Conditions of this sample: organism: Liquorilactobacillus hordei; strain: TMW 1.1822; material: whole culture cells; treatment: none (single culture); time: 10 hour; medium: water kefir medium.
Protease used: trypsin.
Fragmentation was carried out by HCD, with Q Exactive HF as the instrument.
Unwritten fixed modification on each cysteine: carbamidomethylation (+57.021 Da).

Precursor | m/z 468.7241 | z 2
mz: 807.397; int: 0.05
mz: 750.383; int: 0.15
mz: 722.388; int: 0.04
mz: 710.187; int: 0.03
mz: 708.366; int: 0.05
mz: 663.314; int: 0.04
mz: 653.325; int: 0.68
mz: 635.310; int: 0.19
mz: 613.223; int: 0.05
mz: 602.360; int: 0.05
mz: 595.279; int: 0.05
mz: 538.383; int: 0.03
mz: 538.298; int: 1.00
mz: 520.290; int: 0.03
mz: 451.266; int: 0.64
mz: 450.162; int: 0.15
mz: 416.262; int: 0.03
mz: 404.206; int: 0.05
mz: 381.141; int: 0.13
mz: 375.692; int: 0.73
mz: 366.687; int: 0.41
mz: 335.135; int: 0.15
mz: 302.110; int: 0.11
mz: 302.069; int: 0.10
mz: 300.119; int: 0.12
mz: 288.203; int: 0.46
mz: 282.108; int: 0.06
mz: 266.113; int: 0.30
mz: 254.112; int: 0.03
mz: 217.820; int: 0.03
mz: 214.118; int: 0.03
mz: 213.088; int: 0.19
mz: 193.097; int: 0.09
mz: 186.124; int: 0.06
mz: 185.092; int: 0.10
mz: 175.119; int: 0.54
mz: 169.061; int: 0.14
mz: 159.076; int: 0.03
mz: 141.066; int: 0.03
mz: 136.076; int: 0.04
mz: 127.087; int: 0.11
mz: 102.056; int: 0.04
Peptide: EGPDSYLR (0.99)
Formula: C40H61N11O15; Theoretical neutral mass: 935.4349 Da; Error: -1.3 ppm; Matched intensity: 83%; Backbone bonds with an ion: 7 of 7; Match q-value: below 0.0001; From protein: Oligopeptidase F (BSQ49_03275, A0A3Q8C8Z4); Location: 546-553; Taxon: Liquorilactobacillus hordei; Residues whose order the peaks leave open: none
Matched peaks:
a1	102.06
imm. Y	136.08
a2	159.08
b2-H2O	169.06
y1	175.12
internal PD-CO	185.09
internal PD	213.09
b3-H2O	266.11
internal PDS-H2O	282.11
y2	288.20
internal PDS	300.12
y6-H2O^2	366.69
y6^2	375.69
b4-H2O	381.14
y7^2	404.21
y3	451.27
y4-H2O	520.29
y4	538.30
y5-H2O	635.31
y5	653.33
y6	750.38
y7	807.40